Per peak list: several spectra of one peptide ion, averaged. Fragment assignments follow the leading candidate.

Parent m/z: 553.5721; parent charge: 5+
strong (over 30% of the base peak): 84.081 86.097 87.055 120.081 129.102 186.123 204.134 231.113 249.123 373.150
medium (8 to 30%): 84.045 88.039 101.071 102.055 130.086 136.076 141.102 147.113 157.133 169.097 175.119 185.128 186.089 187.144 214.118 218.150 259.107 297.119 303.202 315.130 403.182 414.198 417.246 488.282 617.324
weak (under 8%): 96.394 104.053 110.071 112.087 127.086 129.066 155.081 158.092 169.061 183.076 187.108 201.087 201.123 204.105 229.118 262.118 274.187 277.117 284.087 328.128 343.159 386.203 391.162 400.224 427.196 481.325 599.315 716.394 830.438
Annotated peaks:
| m/z | ion |
|---|---|
| 175.12 | y1 |
| 274.19 | y2 |
| 185.13 | b2 |
| 158.09 | y1-NH3 |
| 157.13 | a2 |
| 86.10 | immonium L/I |
| 110.07 | immonium H |
| 112.09 | immonium R-NH3 |
Call: LARN(deam)HLLIIVLLLLLLTLVLAGLVR
Estimated confidence: low

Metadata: The analysed material came from Escherichia coli. Fragmented by HCD.